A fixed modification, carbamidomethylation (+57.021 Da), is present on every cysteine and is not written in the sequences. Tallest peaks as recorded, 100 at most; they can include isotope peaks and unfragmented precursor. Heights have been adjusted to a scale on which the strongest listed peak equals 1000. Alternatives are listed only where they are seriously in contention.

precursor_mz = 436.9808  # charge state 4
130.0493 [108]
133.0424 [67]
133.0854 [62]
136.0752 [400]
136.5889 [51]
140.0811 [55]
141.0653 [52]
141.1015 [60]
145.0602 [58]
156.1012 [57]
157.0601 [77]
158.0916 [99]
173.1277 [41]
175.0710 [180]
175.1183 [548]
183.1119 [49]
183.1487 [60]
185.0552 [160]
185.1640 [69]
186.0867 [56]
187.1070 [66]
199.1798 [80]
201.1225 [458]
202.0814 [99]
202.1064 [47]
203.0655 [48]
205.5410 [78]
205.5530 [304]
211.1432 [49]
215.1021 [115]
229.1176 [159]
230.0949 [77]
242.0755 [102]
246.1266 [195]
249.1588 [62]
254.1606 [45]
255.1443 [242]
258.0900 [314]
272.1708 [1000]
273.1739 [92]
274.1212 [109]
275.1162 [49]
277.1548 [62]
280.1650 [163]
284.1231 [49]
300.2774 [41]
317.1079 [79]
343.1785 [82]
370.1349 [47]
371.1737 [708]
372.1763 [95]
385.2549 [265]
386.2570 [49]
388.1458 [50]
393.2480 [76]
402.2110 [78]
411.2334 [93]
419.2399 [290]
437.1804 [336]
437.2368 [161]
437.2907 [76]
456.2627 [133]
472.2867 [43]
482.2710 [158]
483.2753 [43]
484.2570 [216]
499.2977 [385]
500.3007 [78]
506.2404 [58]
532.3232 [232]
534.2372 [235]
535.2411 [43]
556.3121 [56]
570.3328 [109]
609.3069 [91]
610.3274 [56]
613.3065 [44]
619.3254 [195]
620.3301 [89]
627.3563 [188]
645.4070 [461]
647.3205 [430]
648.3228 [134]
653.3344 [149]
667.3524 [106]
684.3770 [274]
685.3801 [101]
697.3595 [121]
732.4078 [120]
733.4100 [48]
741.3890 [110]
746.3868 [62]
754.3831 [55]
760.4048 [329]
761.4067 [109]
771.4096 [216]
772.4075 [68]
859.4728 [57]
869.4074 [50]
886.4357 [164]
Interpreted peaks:
m/z 133.0424: imm(C(cam))
m/z 136.0752: imm(Y)
m/z 136.5889: y2(2+)
m/z 145.0602: internal SG
m/z 158.0916: y1-NH3
m/z 175.0710: internal DS-CO
m/z 175.1183: y1
m/z 183.1487: a2
m/z 185.0552: internal DS-H2O
m/z 186.0867: internal AN
m/z 187.1070: internal VD-CO
m/z 202.0814: internal SGG
m/z 203.0655: internal DS
m/z 211.1432: b2
m/z 215.1021: internal VD
m/z 230.0949: internal PC-CO
m/z 246.1266: internal CI-CO
m/z 254.1606: y2-H2O
m/z 255.1443: y2-NH3
m/z 258.0900: internal PC
m/z 272.1708: y2
m/z 273.1739: y2+i
m/z 274.1212: internal CI
m/z 277.1548: y5-NH3(2+)
m/z 317.1079: internal DSGG
m/z 343.1785: a3
m/z 371.1737: b3
m/z 372.1763: b3+i
m/z 385.2549: y3
m/z 386.2570: y3+i
m/z 456.2627: a4
m/z 482.2710: y4-NH3
m/z 483.2753: y4-NH3+i
m/z 484.2570: b4
m/z 499.2977: y4
m/z 500.3007: y4+i
m/z 534.2372: internal PCIY
m/z 535.2411: internal PCIY+i
m/z 570.3328: y5
m/z 610.3274: y6-NH3
m/z 619.3254: a5
m/z 620.3301: a5+i
m/z 627.3563: y6
m/z 647.3205: b5
m/z 648.3228: b5+i
m/z 667.3524: y7-NH3
m/z 684.3770: y7
m/z 685.3801: y7+i
m/z 732.4078: a6
m/z 733.4100: a6+i
m/z 746.3868: internal PCIYLV
m/z 754.3831: y8-NH3
m/z 760.4048: b6
m/z 761.4067: b6+i
m/z 771.4096: y8
m/z 772.4075: y8+i
m/z 859.4728: b7
m/z 869.4074: y9-NH3
m/z 886.4357: y9
Proposed sequence: LPCIYLVDSGGANLPR
Reliability: 99%
Close rivals: -
Modifications: only the fixed ones
Chemical formula: C77H125N21O23S
Error: -2.1 ppm
Protein match: Methylcrotonoyl-CoA carboxylase beta chain, mitochondrial (Mccc2, Q3ULD5)
Species: Mus musculus
Observed mass: 1743.894 Da
Stretches of unproven order: L1-P2

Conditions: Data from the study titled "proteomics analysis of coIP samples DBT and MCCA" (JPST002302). The analysed material came from Mus musculus. Protease for the digest: trypsin. The mass spectrometer used was Q Exactive, with HCD as the fragmentation method.